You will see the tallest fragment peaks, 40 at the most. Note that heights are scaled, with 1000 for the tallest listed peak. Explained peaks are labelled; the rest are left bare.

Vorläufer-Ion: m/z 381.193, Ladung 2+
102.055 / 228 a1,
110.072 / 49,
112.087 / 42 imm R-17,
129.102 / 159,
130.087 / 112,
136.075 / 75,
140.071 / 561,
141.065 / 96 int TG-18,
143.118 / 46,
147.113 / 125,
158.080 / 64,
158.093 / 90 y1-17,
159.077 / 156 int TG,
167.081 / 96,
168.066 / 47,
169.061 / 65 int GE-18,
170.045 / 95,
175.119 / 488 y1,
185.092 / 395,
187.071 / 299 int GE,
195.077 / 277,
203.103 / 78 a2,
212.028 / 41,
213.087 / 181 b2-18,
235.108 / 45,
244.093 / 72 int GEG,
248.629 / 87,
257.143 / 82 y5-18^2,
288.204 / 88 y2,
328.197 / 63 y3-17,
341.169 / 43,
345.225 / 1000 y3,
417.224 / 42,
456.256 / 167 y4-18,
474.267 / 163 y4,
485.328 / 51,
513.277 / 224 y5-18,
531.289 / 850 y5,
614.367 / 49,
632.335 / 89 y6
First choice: ETGEGLR (99%)
Chemical formula: C30H52N10O13; Monoisotopic mass: 760.3715 Da; Matched intensity: 65%; Cleavages seen: 6 of 6; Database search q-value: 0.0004

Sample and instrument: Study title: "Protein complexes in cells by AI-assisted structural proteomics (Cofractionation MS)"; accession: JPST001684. Taxonomy: Bacillus subtilis subsp. subtilis str. 168. Conditions of this sample: strain: 168. Digestion was done with trypsin. Instrument | Q Exactive.